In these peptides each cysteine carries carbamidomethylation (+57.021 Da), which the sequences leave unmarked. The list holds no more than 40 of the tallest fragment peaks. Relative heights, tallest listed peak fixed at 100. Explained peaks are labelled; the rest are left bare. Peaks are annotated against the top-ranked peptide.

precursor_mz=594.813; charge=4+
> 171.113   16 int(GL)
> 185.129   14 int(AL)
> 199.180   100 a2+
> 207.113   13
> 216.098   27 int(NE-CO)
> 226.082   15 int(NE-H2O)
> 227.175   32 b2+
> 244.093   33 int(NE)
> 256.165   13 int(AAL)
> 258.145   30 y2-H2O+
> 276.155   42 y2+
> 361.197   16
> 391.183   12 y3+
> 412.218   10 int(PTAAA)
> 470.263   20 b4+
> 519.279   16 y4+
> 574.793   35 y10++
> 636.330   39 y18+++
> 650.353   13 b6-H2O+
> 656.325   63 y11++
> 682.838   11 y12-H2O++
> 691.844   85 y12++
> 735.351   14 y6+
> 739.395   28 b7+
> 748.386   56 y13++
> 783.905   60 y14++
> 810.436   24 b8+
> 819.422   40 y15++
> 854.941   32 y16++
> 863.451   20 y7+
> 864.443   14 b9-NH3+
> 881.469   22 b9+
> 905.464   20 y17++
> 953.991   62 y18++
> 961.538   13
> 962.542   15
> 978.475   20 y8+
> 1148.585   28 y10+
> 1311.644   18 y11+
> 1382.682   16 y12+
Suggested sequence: IINEPTAAALAYGLDKTDKDEK
Match confidence: 0.99
Could also be: nothing close
Theoretical neutral mass: 2375.2220 Da
Explained intensity: 95%
Bonds covered: 16 of 21
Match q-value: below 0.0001
Protein's organism: Staphylococcus aureus
Precursor neutral mass: 2375.223 Da

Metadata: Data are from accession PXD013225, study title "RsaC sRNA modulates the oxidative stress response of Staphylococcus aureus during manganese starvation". Sample from Staphylococcus aureus. Sample conditions: material: cytoplasmic proteins; method: label-free nanoLC-MS/MS. Digestion: trypsin.